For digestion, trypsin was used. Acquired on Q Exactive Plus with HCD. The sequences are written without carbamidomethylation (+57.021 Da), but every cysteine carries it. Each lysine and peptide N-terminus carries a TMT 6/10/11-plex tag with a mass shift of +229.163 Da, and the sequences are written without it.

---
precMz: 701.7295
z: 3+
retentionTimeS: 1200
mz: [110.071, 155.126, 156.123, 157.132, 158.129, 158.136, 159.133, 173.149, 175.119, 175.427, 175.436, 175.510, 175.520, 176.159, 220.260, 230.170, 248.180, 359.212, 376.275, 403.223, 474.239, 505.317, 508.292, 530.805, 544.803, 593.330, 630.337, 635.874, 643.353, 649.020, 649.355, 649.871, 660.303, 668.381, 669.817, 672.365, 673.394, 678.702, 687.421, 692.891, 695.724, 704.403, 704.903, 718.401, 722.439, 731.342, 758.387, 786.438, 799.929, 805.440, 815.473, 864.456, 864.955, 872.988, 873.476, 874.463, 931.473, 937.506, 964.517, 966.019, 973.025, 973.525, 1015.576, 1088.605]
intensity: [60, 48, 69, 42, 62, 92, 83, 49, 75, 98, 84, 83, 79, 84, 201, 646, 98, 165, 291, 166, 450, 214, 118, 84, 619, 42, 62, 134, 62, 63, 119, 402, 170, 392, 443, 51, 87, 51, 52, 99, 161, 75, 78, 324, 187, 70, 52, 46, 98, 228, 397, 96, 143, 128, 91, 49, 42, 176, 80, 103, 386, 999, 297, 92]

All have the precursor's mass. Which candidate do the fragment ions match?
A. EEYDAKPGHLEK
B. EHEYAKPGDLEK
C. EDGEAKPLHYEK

Answer: C (EDGEAKPLHYEK).

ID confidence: 99%
Fragment annotation: 110.071 imm. H, 230.170 cleaved tag, 359.212 b1, 376.275 y1, 403.223 y4^2, 474.239 b2, 505.317 y2, 508.292 y6^2, 544.803 b6^2, 593.330 b7^2, 649.871 b8^2, 660.303 b4, 668.381 y3, 695.724 precursor-18^3, 718.401 b9^2, 722.439 y8^2, 731.342 b5, 799.929 b10^2, 805.440 y4, 815.473 y10^2, 864.456 b11^2, 864.955 b11^2+i, 872.988 y11^2, 1015.576 y6, 1088.605 b6